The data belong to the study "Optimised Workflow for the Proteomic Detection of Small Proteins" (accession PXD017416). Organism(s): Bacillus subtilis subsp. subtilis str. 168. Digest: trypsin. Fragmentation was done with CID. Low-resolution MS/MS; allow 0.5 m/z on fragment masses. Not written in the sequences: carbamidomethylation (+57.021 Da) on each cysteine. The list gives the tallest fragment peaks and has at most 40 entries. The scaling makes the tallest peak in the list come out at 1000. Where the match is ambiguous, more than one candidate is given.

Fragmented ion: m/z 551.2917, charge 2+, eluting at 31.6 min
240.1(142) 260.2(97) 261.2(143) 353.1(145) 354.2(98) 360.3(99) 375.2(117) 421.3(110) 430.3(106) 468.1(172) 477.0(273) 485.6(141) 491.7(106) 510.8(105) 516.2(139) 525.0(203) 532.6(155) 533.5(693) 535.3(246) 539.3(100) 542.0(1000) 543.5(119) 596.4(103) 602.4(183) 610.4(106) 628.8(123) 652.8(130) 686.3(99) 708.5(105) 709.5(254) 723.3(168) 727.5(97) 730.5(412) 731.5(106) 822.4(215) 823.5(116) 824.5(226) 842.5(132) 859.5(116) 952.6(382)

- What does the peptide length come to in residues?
  Length: 9 residues.

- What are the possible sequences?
  ELENKLDQL
Certainty: confident

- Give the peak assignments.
  y2 at 260.2, y3 at 375.2, y6 at 730.5, y7 at 859.5, y7++ at 430.3, b6 at 727.5, b7 at 842.5, b5-H2O at 596.4, b6-H2O at 709.5, b7-H2O at 824.5, b8-H2O at 952.6, precursor-H2O++ at 542.0, y6 13C at 731.5